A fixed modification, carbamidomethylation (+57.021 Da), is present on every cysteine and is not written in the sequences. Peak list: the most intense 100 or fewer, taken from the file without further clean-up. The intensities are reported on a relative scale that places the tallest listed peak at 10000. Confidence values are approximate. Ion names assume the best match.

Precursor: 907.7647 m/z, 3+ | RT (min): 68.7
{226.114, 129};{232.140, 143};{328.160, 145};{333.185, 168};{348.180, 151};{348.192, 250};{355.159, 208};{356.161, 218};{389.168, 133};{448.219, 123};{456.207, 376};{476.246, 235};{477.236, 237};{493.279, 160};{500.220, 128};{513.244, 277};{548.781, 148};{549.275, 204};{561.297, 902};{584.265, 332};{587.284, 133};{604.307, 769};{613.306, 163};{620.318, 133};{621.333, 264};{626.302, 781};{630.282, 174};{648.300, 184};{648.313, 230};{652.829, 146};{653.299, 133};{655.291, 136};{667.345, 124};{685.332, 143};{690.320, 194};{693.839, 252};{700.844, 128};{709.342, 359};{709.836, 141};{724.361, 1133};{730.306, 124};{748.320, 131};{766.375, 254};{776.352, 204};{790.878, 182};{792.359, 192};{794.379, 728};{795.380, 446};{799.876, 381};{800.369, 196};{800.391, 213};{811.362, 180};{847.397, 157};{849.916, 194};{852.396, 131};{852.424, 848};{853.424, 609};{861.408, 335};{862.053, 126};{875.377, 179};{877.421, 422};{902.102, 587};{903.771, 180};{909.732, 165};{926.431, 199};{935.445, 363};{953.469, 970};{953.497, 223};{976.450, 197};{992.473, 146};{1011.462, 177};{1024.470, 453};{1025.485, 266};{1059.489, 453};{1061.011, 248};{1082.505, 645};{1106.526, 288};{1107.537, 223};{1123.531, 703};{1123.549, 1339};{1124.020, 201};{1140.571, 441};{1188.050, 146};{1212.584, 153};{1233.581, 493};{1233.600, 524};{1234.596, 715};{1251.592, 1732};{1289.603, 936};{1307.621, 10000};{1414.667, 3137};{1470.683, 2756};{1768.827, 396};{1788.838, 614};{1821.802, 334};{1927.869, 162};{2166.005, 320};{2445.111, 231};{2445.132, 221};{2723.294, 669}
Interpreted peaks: 232.140 -> y2; 333.185 -> y3; 561.297 -> y5; 724.361 -> y6; 852.424 -> y7; 953.469 -> y8; 477.236 -> y8^2; 1082.505 -> y9; 1307.621 -> y11; 1470.683 -> y12; 799.876 -> y13^2; 1927.869 -> y16; 1059.489 -> y17^2; 1123.531 -> y18^2; 2445.132 -> y20; 348.192 -> b3; 476.246 -> b4; 604.307 -> b5; 794.379 -> b6; 1024.470 -> b8; 1123.549 -> b9; 1251.592 -> b10; 1414.667 -> b11; 1768.827 -> b14; 935.445 -> y8-18; 1289.603 -> y11-18; 790.878 -> y13-18^2; 587.284 -> b5-17; 877.421 -> b7-18; 1106.526 -> b9-17; 1233.581 -> b10-18; 902.102 -> precursor-17^3; 328.160 -> int(AQQ); 355.159 -> int(PQE); 456.207 -> int(PQET); 584.265 -> int(PQETQ); 795.380 -> b6+i; 853.424 -> y7+i; 1107.537 -> b9-17+i
ID: LYAQQW(+3.99)TEVQYPQETQYDLTGR
ID confidence: good, 90%
Backbone bonds with an ion: 16 of 21
Source protein: RagB/SusD domain protein (Fjoh_0404, A5FMX2)
Protein's organism: Flavobacterium johnsoniae
Observed mass: 2720.272 Da
Order taken from the database: L1-Y2, T7-E8, P12-Q13, D18-L19, G21-R22

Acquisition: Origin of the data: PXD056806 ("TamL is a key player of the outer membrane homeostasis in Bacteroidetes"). The sample was obtained from Flavobacterium johnsoniae. Sample details: medium: CYE medium. Proteins were digested with trypsin. Data were collected on timsTOF Pro.